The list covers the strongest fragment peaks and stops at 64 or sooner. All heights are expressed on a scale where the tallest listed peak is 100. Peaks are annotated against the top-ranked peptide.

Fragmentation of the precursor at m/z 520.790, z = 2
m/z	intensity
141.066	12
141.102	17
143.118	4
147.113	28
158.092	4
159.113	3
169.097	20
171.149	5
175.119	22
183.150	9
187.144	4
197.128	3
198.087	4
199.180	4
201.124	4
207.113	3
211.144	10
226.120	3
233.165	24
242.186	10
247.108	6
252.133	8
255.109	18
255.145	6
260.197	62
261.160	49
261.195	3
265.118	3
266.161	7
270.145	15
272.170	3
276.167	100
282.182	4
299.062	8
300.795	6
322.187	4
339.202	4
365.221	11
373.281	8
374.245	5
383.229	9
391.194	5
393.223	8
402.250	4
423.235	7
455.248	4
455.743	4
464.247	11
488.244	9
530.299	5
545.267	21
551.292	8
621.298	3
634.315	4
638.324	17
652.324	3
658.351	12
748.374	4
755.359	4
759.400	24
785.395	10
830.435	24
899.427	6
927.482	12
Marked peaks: y2 276.167, y8 830.435, y7 759.400, y1 175.119, y5 545.267, PA internal 169.097, PA-CO internal 141.102, PAT internal 270.145, y9 927.482, y6 658.351, b4-H2O 365.221, y9^2+ 464.247, b2 211.144, a2 183.150, b4 383.229, y4 488.244, PAT-H2O internal 252.133, y3 391.194, y1-NH3 158.092, y9-H2O^2+ 455.248, b3 282.182
Match: IPATLGPN(+0.98)TR (almost certain)
Elemental formula: C45H77N13O15
Cleavages seen: 9 of 9
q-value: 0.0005
Precursor neutral mass: 1039.565 Da
Residues the ladder does not order: none

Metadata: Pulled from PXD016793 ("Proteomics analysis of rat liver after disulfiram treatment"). organism=Rattus norvegicus. The digestion used trypsin. Acquisition: HCD on Q Exactive.